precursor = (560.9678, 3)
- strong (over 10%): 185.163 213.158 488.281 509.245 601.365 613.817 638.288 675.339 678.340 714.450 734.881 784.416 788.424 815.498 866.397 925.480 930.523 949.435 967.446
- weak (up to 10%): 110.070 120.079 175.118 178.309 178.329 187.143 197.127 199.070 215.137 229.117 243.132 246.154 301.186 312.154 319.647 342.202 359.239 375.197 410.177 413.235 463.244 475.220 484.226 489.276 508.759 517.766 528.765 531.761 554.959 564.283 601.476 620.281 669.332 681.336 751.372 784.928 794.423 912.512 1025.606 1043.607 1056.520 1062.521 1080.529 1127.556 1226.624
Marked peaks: 601.365 y(5) | 638.288 b(6) | 488.281 y(4) | 949.435 b(9)-H2O | 509.245 b(5) | 967.446 b(9) | 930.523 y(8) | 714.450 y(6) | 866.397 b(8) | 815.498 y(7) | 359.239 y(3) | 484.226 b(9)++ | 243.132 int(EL) | 475.220 b(9)-H2O++ | 751.372 b(7) | 1080.529 b(10) | 1043.607 y(9) | 410.177 b(4) | 912.512 y(8)-H2O | 215.137 int(TI) | 110.070 immonium H | 175.118 y(1) | 1062.521 b(10)-H2O | 229.117 int(VE) | 342.202 int(VEL) | 319.647 b(6)++ | 531.761 b(10)-H2O++ | 246.154 y(2) | 620.281 b(6)-H2O | 187.143 int(TI-CO) | 301.186 y(5)++ | 554.959 p-H2O+++ | 1025.606 y(9)-H2O | 197.127 int(TI-H2O)
Leading candidate: HTGNVELDTIIEIAR - 99%
Modifications: none
Precursor mass error: -1.6 ppm
Share of listed intensity explained: 51%
Backbone bonds with an ion: 11 of 14
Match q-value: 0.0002
Residues the ladder does not order: H1-N4

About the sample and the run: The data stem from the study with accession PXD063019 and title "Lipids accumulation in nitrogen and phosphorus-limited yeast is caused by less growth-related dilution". The study's record names Yarrowia lipolytica and Rhodotorula toruloides. Experimental condition: strain: IFO0880; material: cells; method: label-free data-dependent acquisition, Orbitrap Fusion Lumos. Digested with trypsin. Fragmentation used: HCD.